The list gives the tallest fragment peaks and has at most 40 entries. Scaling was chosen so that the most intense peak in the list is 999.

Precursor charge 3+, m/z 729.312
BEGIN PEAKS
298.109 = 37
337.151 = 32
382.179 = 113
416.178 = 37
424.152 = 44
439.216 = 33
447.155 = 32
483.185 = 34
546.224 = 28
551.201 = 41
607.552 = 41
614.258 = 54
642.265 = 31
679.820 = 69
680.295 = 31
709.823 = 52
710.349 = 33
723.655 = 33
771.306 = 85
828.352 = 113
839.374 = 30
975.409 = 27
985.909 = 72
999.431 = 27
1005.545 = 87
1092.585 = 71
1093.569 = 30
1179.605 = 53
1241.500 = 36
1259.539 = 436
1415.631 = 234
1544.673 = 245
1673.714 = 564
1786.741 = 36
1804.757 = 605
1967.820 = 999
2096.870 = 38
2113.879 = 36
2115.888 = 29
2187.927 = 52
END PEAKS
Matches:
1. AFYMEEGVPYC(+57.02)ERDYEK (prob. 99%)
Modified residues: carbamidomethylation on C11
Chemical formula: C97H136N22O32S2
Theoretical neutral mass: 2184.9132 Da
Matched intensity: 79%
Bonds covered: 9 of 16
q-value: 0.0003
Protein match: PDZ and LIM domain protein 7 (PDLIM7, Q9NR12)
Location: 378-394
Neutral mass: 2184.914 Da
Order taken from the database: A1-F2, G7-V8, P9-Y10, C11-E12, R13-D14, Y15-K17
Peaks accounted for:
* 439.216 = y3 +YEK
* 710.349 = y5 +RD
* 999.431 = y7 +C(+57.02)E
* 1259.539 = y9 +PY
* 1415.631 = y11 +GV
* 1544.673 = y12 +E
* 1673.714 = y13 +E
* 1804.757 = y14 +M
* 1967.820 = y15 +Y
* 382.179 = b3 +AFY
* 642.265 = b5 +ME
* 771.306 = b6 +E
* 828.352 = y13-H2O²⁺
* 1786.741 = y14-H2O
* 975.409 = y15-H2O²⁺
* 2096.870 = y16-H2O
* 424.152 = internal YME
* 447.155 = internal MEEG

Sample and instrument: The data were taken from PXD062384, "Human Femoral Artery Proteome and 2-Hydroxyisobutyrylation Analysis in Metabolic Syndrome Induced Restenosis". In terms of species, the sample is from Homo sapiens. Peptides were generated by digestion with trypsin. The instrument was timsTOF Pro. Fragment peaks have been charge-reduced to 1+ wherever their charge could be determined.